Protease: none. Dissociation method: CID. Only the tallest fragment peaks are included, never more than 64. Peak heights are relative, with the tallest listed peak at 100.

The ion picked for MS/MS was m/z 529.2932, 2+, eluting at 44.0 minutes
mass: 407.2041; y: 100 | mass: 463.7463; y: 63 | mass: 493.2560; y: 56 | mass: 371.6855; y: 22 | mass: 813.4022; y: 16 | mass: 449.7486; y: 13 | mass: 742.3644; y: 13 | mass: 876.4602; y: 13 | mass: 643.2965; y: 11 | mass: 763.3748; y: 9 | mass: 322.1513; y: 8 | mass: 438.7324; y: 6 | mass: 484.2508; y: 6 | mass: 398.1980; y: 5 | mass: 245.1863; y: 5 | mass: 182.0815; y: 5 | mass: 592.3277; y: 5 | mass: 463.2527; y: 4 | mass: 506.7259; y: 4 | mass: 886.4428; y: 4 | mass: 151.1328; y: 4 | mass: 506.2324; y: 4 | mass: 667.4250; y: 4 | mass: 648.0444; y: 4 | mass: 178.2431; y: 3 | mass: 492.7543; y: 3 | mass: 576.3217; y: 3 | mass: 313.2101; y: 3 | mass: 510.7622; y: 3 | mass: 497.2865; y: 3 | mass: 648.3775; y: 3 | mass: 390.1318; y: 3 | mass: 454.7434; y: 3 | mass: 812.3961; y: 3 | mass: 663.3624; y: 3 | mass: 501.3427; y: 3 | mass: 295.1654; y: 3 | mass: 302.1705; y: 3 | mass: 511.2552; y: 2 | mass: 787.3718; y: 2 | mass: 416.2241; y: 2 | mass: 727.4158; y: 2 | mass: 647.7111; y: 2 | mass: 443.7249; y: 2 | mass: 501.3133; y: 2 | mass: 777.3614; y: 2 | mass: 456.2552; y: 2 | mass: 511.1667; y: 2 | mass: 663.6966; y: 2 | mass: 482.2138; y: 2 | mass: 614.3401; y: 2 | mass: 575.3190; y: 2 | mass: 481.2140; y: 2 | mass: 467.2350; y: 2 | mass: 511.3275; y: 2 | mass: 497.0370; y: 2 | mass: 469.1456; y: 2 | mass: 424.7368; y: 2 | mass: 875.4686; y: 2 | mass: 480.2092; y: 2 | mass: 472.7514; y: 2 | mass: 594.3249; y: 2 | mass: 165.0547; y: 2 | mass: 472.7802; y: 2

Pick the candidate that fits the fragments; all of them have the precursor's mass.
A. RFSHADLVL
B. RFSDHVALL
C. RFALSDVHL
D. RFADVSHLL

Select B (RFSDHVALL). b and y ions matched in the spectrum: 1 for A, 9 for B, 2 for C and 4 for D.

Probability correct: 98%
Ions assigned: 245.19 is y2; 322.15 is b5²⁺; 371.69 is b6²⁺; 398.20 is b7-H2O²⁺; 407.20 is b7²⁺; 454.74 is b8-H2O²⁺; 463.75 is b8²⁺; 506.23 is b4; 643.30 is b5; 742.36 is b6; 813.40 is b7